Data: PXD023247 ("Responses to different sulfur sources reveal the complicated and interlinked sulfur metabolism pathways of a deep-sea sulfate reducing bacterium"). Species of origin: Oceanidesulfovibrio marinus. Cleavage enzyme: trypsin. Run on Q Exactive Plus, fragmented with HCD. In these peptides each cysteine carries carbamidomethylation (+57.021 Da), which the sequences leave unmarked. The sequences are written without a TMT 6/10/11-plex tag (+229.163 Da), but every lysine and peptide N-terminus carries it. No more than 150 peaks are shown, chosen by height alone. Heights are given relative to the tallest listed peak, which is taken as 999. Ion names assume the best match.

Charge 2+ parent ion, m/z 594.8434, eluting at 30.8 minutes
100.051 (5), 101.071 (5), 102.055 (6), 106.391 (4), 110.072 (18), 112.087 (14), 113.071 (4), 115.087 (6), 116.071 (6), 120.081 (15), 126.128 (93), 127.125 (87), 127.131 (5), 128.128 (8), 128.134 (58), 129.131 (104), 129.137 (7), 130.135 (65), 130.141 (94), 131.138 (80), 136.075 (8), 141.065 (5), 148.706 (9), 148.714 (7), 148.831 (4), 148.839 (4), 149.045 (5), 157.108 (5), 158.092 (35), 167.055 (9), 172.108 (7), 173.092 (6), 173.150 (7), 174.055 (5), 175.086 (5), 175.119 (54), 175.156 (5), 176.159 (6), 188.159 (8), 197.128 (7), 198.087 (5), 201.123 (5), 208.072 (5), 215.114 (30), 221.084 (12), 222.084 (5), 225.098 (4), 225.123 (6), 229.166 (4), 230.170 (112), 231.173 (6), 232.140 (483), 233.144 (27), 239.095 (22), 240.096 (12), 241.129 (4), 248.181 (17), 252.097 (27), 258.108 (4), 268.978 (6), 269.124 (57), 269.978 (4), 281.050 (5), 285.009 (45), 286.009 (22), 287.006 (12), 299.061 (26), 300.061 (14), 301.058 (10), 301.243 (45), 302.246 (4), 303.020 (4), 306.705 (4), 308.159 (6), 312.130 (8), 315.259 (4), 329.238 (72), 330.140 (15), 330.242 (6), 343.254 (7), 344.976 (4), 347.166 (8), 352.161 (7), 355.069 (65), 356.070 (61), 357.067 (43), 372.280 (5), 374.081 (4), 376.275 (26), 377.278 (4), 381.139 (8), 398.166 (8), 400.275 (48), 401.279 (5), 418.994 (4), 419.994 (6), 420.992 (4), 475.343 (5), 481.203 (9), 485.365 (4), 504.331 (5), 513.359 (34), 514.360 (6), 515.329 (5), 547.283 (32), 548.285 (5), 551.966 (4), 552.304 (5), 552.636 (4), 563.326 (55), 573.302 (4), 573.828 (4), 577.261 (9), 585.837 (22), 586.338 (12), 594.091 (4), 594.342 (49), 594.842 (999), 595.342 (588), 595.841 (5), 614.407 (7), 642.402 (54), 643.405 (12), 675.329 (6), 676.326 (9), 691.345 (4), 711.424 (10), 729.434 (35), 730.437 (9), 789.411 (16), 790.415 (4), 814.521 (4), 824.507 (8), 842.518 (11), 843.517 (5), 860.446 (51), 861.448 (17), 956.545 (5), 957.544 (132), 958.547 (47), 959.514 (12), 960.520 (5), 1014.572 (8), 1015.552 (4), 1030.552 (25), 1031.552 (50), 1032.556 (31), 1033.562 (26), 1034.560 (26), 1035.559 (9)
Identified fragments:
  175.119 y1
  232.140 y2
  347.166 y3
  547.283 y5
  676.326 y6
  789.411 y7
  860.446 y8
  329.238 b1
  400.275 b2
  513.359 b3
  642.402 b4
  729.434 b5
  842.518 b6
  957.544 b7
  1014.572 b8
  157.108 y1-18
  158.092 y1-17
  215.114 y2-17
  330.140 y3-17
  711.424 b5-18
  824.507 b6-18
  301.243 a1
  372.280 a2
  485.365 a3
  614.407 a4
  814.521 a6
  585.837 prec-18^2+
  594.842 prec^2+
  201.123 internal SL
  102.055 imm E
  112.087 imm R-17
  230.170 tag ion
  126.128 reporter ion
  127.125 reporter ion
  127.131 reporter ion
  128.128 reporter ion
  128.134 reporter ion
  129.131 reporter ion
  129.137 reporter ion
  130.135 reporter ion
  130.141 reporter ion
  131.138 reporter ion
  231.173 tag ion isotope
  233.144 y2 isotope
  302.246 a1 isotope
  330.242 b1 isotope
  401.279 b2 isotope
  514.360 b3 isotope
  548.285 y5 isotope
  586.338 prec-18^2+ isotope
  595.342 prec^2+ isotope
  595.841 prec^2+ 2nd isotope
  643.405 b4 isotope
  730.437 b5 isotope
  790.415 y7 isotope
  843.517 b6 isotope
  861.448 y8 isotope
  958.547 b7 isotope
ID: VALESLDGR
Reliability: near certain
Lower-ranked matches: nothing close
Calculated mass: 1187.6713 Da
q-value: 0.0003
Protein match: HEAT repeat domain-containing protein (DQK91_12870, A0A6P1ZFV3)
Position in protein: 500-508
Species: Oceanidesulfovibrio marinus
Neutral mass: 1187.672 Da